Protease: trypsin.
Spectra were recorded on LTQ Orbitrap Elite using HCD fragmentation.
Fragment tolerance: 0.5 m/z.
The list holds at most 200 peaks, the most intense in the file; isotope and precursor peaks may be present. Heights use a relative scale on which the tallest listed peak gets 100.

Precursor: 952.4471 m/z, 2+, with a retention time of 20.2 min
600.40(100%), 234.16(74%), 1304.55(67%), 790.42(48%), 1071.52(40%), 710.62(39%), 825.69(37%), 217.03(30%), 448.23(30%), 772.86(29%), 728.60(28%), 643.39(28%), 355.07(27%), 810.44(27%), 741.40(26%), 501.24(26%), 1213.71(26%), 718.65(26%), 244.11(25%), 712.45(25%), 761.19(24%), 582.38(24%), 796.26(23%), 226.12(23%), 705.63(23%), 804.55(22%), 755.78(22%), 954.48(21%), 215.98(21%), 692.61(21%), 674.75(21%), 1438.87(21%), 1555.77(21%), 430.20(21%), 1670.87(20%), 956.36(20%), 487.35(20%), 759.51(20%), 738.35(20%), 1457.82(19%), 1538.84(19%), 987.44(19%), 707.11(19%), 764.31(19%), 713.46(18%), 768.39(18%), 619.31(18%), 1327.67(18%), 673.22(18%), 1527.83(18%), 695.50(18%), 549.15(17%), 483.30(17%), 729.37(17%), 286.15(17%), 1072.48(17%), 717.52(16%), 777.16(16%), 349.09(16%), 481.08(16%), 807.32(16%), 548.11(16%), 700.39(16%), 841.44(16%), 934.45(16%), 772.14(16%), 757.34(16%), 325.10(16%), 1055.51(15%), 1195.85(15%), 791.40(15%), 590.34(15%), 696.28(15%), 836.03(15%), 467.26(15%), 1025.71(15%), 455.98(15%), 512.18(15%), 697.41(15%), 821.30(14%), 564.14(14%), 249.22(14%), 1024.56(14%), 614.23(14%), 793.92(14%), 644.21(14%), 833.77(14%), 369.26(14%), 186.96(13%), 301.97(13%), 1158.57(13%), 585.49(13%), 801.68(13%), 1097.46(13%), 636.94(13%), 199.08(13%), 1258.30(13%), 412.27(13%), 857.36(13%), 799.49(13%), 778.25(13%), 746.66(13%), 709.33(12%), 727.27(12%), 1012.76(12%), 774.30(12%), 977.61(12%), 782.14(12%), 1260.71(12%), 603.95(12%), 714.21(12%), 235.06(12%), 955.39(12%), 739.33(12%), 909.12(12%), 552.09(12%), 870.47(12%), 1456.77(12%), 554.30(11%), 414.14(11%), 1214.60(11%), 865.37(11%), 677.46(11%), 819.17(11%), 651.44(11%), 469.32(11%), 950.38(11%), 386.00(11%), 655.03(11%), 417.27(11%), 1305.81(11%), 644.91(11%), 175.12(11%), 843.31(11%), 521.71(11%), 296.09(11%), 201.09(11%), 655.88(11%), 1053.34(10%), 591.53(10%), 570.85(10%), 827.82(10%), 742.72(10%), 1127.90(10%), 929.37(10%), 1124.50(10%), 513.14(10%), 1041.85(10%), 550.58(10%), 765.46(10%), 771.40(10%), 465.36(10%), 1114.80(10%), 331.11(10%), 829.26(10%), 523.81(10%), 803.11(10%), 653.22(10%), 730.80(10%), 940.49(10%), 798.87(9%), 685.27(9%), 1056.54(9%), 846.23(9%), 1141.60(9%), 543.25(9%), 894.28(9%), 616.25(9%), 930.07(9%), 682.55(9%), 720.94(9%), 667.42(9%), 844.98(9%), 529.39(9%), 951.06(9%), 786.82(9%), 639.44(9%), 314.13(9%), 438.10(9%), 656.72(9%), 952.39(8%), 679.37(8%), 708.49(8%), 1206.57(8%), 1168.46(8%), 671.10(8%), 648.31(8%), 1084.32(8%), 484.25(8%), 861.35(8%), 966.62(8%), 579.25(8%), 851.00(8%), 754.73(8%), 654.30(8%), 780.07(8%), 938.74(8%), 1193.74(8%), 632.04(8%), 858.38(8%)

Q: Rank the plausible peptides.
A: VSKGDLPQETSANEVDSQ, confident

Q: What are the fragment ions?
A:
ion	m/z
y2	234.16
y3	349.09
y4-H2O	430.20
y4	448.23
b5-H2O	469.32
b5	487.35
b6-H2O	582.38
b6	600.40
b7	697.41
b8	825.69
y9	950.38
b9	954.48
b9 isotope	955.39
b10	1055.51
b10 isotope	1056.54
b12	1213.71
b12 isotope	1214.60
y12	1304.55
b13	1327.67
b14	1456.77
b15	1555.77
b16	1670.87

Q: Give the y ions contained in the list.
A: y2, y3, y4, y9 and y12.

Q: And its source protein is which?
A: Transcription antitermination protein NusB (nusB, B8I3B0, Ruminiclostridium cellulolyticum), residues 128 to 145.

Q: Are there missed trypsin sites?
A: The chain stayed uncut after K3, which makes 1.